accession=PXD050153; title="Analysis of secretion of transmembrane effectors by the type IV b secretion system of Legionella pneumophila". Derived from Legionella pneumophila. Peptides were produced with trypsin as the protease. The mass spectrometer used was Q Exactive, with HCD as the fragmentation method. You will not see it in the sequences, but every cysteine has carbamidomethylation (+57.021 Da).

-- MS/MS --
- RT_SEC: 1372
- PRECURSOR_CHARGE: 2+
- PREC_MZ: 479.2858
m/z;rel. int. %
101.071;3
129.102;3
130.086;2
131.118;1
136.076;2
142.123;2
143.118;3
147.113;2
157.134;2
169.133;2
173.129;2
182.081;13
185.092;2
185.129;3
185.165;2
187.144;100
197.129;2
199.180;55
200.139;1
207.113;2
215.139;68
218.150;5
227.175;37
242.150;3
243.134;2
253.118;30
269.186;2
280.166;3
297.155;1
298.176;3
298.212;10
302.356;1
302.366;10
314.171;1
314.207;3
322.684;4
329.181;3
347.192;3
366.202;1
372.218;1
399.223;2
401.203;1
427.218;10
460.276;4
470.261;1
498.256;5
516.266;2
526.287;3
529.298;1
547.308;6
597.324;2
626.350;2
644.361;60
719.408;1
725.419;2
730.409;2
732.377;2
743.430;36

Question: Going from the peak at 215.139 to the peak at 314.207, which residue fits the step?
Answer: The distance between the peaks is 99.068, which fits the residue mass of valine (V), 99.068.

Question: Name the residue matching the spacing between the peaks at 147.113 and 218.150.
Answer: Measured gap 71.037 versus residue mass 71.037: a match to alanine (A).

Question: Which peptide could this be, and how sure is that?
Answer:
  TIVPSLEAK (0.99)

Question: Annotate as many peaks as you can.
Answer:
a2: 187.144
b2: 215.139
y6: 644.361
y7: 743.430
int PSLE: 427.218
y5: 547.308
y2: 218.150
int PSLEA: 498.256
y4: 460.276
y6^2: 322.684
y1-H2O: 129.102
y3-H2O: 329.181
b3: 314.207
int PSL-H2O: 280.166
int PSL: 298.176
y3: 347.192
y6-H2O: 626.350
y7-H2O: 725.419
b2-H2O: 197.129
int PS: 185.092
int LE: 243.134
y1: 147.113
y1-NH3: 130.086
y7^2: 372.218
y6-NH3^2: 314.171
y2-H2O: 200.139
int SLEA: 401.203
y5-H2O: 529.298

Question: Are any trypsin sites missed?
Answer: None were missed.

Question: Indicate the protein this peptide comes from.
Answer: Major outer membrane protein (NCTC12000_03173, A0A378K8U5), residues 254 to 262; the same sequence is also encoded elsewhere (other genes: 3).

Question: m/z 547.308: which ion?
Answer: At m/z 547.308: y5, corresponding to the last 5 residues (SLEAK), charge 1+.

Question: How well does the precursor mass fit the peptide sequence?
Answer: Using the theoretical m/z of 479.2844, one obtains an error of +2.9 ppm.